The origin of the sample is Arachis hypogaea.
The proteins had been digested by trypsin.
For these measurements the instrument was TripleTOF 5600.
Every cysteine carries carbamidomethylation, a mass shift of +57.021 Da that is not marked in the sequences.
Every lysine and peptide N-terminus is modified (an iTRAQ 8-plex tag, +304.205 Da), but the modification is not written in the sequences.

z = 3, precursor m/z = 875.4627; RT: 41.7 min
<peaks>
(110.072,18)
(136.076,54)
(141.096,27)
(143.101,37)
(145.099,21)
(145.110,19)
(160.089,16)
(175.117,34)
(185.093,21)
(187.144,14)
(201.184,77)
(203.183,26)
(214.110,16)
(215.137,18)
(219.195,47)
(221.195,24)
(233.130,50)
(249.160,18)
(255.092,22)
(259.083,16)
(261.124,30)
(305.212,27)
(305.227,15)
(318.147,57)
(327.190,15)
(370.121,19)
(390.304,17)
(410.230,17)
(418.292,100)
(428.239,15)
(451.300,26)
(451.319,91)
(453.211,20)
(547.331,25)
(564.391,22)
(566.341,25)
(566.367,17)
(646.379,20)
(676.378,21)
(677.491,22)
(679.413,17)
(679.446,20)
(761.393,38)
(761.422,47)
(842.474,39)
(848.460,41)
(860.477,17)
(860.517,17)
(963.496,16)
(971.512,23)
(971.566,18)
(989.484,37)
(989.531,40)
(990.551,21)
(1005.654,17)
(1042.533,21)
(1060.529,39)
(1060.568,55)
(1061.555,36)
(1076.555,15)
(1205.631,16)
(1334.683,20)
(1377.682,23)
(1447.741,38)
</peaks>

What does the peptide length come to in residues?
17 residues.

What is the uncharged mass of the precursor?
M = (m/z − 1.00728) × 3 = 2623.366 Da.

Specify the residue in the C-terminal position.
Lysine, symbol K.

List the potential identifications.
- INNDVEAPYGYIEYLDK (0.98)

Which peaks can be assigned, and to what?
* 136.076 = imm. Y
* 305.212 = cleaved tag
* 318.147 = internal PYG
* 390.304 = a1
* 418.292 = b1
* 451.319 = y1
* 566.341 = y2
* 646.379 = b3
* 761.422 = b4
* 842.474 = b5-H2O
* 860.477 = b5
* 971.512 = b6-H2O
* 989.531 = b6
* 1042.533 = b7-H2O
* 1060.568 = b7
* 1377.682 = b10

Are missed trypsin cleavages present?
No missed cleavages.

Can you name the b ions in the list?
b1, b3, b4, b5, b6, b7 and b10.

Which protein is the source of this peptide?
Bet v I/Major latex protein domain-containing protein (Ahy_B08g090263, A0A444XZU4), residues 139 to 155 (not unique: other genes encoding it, 1).

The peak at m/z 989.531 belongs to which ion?
For m/z 989.531, the assignment is b6: the first 6 residues (INNDVE), charge 1+.